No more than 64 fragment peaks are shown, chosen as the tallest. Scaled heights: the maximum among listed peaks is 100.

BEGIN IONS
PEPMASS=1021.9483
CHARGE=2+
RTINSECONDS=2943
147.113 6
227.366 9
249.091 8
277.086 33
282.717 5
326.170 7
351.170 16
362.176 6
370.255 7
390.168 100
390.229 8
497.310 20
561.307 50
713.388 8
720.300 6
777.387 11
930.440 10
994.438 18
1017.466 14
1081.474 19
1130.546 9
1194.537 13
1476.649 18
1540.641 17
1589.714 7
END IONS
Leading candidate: M(ox)ELLGC(cam)ELSGC(cam)SEPLGM(ox)K (firm)
PTMs: oxidation on M1, carbamidomethylation on C6, carbamidomethylation on C11 and oxidation on M17
Elemental formula: C82H139N21O31S4
Explained intensity: 92%
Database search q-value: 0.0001
Source protein: EGF-like repeat and discoidin I-like domain-containing protein 3 (EDIL3, O43854)
Location: 309-326
Protein's organism: Homo sapiens
Neutral mass: 2041.882 Da
Order not fixed by the main ion series: M1-E2, G5-C6, G10-C11, S12-E13, P14-L15, G16-M17
Fragment annotation:
- 147.113: y1 +K
- 351.170: y3 +GM(ox)
- 561.307: y5 +PL
- 777.387: y7 +SE
- 994.438: y9 +GC(cam)
- 1081.474: y10 +S
- 1194.537: y11 +L
- 1540.641: y14 +GC(cam)E
- 277.086: b2 +M(ox)E
- 390.168: b3 +L
- 720.300: b6 +LGC(cam)
- 497.310: y5-CH4SO
- 713.388: y7-CH4SO
- 930.440: y9-CH4SO
- 1017.466: y10-CH4SO
- 1130.546: y11-CH4SO
- 1476.649: y14-CH4SO
- 326.170: b3-CH4SO
- 249.091: a2
- 362.176: a3

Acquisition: Sample origin: Homo sapiens. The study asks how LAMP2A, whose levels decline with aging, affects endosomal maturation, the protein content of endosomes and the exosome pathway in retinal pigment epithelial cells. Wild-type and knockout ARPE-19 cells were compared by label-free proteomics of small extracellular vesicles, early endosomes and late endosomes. Sample conditions: strain: ARPE-19; material: small extracellular vesicles. Proteolysis: trypsin. Run on Q Exactive HF.